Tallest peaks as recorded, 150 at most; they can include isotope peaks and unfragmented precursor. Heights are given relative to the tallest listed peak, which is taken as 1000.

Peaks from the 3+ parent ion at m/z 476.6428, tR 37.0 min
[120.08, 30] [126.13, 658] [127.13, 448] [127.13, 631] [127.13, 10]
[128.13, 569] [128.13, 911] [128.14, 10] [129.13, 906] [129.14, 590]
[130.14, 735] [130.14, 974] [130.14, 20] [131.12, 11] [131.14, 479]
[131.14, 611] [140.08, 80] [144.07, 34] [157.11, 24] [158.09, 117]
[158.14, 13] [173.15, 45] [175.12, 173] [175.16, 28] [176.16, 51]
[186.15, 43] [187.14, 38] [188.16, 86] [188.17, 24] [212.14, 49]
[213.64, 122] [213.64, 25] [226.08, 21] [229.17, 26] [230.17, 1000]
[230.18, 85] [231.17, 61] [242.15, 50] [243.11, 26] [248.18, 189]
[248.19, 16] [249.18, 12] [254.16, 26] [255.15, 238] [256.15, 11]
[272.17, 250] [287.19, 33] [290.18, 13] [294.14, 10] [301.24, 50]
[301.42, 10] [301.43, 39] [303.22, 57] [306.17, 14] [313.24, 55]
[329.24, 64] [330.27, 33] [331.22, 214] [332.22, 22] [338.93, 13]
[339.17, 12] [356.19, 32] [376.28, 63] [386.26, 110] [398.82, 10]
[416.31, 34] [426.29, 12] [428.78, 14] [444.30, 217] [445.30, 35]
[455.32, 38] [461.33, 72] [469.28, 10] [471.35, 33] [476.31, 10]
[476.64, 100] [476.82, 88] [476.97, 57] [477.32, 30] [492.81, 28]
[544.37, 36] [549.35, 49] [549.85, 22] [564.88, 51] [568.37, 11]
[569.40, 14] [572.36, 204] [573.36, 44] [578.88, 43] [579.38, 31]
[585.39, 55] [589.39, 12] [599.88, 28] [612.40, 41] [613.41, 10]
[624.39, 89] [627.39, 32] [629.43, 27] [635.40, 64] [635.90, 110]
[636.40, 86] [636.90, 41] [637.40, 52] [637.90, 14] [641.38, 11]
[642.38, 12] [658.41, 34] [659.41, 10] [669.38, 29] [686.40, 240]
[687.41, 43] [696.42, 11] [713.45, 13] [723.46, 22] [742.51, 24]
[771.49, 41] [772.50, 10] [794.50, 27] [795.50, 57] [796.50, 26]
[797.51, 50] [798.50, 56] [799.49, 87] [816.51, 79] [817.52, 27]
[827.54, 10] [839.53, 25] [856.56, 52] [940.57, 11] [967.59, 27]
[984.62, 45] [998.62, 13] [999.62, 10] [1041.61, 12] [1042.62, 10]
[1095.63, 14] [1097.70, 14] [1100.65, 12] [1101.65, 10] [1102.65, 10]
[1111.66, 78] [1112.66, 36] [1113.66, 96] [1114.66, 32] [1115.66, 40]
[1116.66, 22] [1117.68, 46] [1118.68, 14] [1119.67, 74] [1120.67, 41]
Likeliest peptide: [TMT6plex]-TLQNLK[TMT6plex]PR, probability 99%
Calculated mass: 1426.9026 Da
Precursor error: +2.8 ppm
Backbone bonds with an ion: 7 of 7
Taxon: Mus musculus
Peptide ends: one end was not made by the enzyme
Residues the ladder does not order: none
Annotation: reporter (126.13), reporter (127.13), reporter (127.13), reporter (127.13), reporter (128.13), reporter (128.13), reporter (128.14), reporter (129.13), reporter (129.14), reporter (130.14), reporter (130.14), reporter (130.14), reporter (131.14), reporter (131.14), y1-H2O (157.11), y1-NH3 (158.09), y1 (175.12), intact tag (230.17), intact tag 13C (231.17), y2-H2O (254.16), y2-NH3 (255.15), y2-NH3 13C (256.15), y2 (272.17), a1 (303.22), b1 (331.22), b1 13C (332.22), LQN internal (356.19), a2 (416.31), b2-H2O (426.29), y5++ (428.78), b2 (444.30), b2 13C (445.30), LQNL internal (469.28), p+++ (476.64), p+++ 13C (476.97), y6++ (492.81), a3 (544.37), y7++ (549.35), y7++ 13C (549.85), b3 (572.36), b3 13C (573.36), b6++ (578.88), b6++ 13C (579.38), NLK[TMT6plex] internal (585.39), y3-NH3 (612.40), y3-NH3 13C (613.41), y3 (629.43), a4 (658.41), a4 13C (659.41), b4-NH3 (669.38), b4 (686.40), b4 13C (687.41), QNLK[TMT6plex] internal (713.45), y4 (742.51), a5 (771.49), a5 13C (772.50), b5 (799.49), y5-NH3 (839.53), y5 (856.56), y6-NH3 (967.59), y6 (984.62), y7 (1097.70)

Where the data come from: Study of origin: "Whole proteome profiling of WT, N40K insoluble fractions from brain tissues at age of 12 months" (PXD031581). Source species: Mus musculus. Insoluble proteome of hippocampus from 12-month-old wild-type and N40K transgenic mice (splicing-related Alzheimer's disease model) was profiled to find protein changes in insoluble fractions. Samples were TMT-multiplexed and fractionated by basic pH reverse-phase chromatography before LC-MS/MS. Recorded for this sample: run type: fraction series; material: hippocampus; time: 12 months of age; extract: RIPA-insoluble fraction (8 M urea, 2% SDS); tmt mix: wild type and N40K transgenic; fraction: 32. Proteolysis: trypsin. The instrument was Q Exactive HF, and the fragmentation method was HCD.